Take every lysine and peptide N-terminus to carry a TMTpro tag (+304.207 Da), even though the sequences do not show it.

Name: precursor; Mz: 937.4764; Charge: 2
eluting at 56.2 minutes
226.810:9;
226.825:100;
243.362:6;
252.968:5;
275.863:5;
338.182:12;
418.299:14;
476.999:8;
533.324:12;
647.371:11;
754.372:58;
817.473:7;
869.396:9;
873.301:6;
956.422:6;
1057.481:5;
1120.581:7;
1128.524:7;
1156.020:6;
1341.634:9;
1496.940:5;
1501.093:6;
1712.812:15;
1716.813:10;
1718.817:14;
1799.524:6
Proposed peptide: LDNVATSN(+0.98)SSIEYR
Confidence: very strong, 99%
Modifications: deamidation on N8; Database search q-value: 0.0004; Precursor neutral mass: 1872.938 Da
Peak assignments: y2 at 338.182 | b1 at 418.299 | b2 at 533.324 | b3 at 647.371 | y6 at 754.372 | b5 at 817.473 | y7 at 869.396 | y8 at 956.422 | y9 at 1057.481 | b8 at 1120.581 | y10 at 1128.524 | y12 at 1341.634

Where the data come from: The digest was prepared with trypsin. Tandem mass spectra were obtained on Orbitrap Fusion Lumos.